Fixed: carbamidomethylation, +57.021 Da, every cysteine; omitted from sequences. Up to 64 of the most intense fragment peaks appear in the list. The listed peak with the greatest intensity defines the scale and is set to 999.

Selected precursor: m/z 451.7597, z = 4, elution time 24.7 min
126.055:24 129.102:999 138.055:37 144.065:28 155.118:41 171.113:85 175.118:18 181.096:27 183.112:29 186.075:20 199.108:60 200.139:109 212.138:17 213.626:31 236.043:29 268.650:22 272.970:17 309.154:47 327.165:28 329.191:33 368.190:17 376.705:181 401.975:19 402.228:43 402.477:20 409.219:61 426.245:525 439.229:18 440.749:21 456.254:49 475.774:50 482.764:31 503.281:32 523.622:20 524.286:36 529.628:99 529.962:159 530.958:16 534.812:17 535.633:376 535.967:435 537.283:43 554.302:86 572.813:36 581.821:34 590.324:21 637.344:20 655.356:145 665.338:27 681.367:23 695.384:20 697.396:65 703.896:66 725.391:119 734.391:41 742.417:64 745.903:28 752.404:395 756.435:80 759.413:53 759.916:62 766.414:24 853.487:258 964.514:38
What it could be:
  AKPTTRPTAKPTQPGPR: almost certain, 99%
Calculated monoisotopic mass: 1803.0115 Da
Precursor error: -1.0 ppm
Explained intensity: 58%
Cleavages seen: 11 of 16
Taxon: Homo sapiens
Residues the ladder does not order: A1-K2, T5-T8, G15-P16
What each peak is: 171.113 [int PT-CO], 175.118 [y1], 181.096 [int PT-H2O], 183.112 [b2-NH3], 199.108 [int PT], 200.139 [b2], 213.626 [y4++], 309.154 [int PTQ-H2O], 327.165 [int PTQ], 329.191 [y3], 368.190 [y7-NH3++], 376.705 [y7++], 401.975 [y15++++], 409.219 [y4-NH3], 426.245 [y4], 440.749 [y8++], 456.254 [int PTTR], 503.281 [y14+++], 535.633 [y15+++], 535.967 [y15+++ 13C], 537.283 [y5-NH3], 554.302 [y5], 637.344 [y6-H2O], 655.356 [y6], 695.384 [y13-NH3++], 703.896 [y13++], 734.391 [y7-H2O], 745.903 [y14-NH3++], 752.404 [y7], 853.487 [b8]

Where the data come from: Biological source: Homo sapiens. Protein digestion was performed with trypsin. Fragmentation was done with HCD.